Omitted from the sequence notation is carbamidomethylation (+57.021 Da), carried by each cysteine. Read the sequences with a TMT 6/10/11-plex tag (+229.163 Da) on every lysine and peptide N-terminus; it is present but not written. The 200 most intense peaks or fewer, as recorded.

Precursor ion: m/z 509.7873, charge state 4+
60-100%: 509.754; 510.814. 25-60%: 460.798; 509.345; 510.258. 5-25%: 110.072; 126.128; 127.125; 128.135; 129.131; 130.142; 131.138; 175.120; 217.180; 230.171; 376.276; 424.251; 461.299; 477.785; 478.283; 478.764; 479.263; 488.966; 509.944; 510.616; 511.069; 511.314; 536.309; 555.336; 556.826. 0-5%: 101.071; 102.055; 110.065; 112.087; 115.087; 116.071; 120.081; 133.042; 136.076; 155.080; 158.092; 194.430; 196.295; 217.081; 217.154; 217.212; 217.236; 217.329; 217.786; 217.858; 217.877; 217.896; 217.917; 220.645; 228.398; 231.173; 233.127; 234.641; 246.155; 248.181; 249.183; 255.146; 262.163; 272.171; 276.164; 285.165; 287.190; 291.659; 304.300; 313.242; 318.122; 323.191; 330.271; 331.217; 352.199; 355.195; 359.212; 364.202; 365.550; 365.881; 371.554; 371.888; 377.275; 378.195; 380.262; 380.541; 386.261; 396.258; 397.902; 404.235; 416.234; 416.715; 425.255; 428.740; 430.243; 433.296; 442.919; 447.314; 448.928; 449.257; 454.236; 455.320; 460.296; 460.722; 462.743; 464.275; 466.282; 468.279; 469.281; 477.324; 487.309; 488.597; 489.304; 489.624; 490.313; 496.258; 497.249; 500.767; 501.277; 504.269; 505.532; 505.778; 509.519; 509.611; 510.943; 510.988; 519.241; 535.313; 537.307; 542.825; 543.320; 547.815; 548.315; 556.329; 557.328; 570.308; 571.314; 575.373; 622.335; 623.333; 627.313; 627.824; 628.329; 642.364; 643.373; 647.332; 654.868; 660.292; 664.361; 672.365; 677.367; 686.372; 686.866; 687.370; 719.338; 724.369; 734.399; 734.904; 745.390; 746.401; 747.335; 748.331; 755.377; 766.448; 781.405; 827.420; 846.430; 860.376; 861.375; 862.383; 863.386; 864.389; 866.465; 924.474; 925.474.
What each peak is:
376.276,y1 +K
536.309,y2 +C
664.361,y3 +Q
827.420,y4 +Y
924.474,y5 +P
462.743,y5^2+
734.399,y8^2+ +GEK
331.217,b1 +T
468.279,b2 +H
234.641,b2^2+
285.165,b3^2+ +T
755.377,b5 +GE
378.195,b5^2+
556.826,b6^2+ +K
371.554,b6^3+
647.332,y3-NH3
454.236,y5-NH3^2+
276.164,b3-H2O^2+
547.815,b6-H2O^2+
505.532,parent-NH3^4+
101.071,immonium Q
102.055,immonium E
110.072,immonium H
133.042,immonium C(cam)
136.076,immonium Y
230.171,cleaved tag
126.128,reporter ion
127.125,reporter ion
128.135,reporter ion
129.131,reporter ion
130.142,reporter ion
131.138,reporter ion
231.173,cleaved tag iso1
371.888,b6^3+ iso1
469.281,b2 iso1
548.315,b6-H2O^2+ iso1
557.328,b6^2+ iso1
734.904,y8^2+ iso1
925.474,y5 iso1
Interpretation: THTGEKPYQCK - 0.99
Modifications: only the fixed ones | Calculated mass: 2035.1129 Da | Error: +3.5 ppm | Order not shown by the fragments: G4-E5

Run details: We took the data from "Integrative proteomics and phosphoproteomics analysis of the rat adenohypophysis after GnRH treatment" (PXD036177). The sample originates from Rattus norvegicus. Experimental condition: material: adenohypophysis; multiplexed conditions: negative control and GnRH (gonadorelin) treated. Cleaved with trypsin. Note that the data were acquired on Q Exactive HF with HCD fragmentation.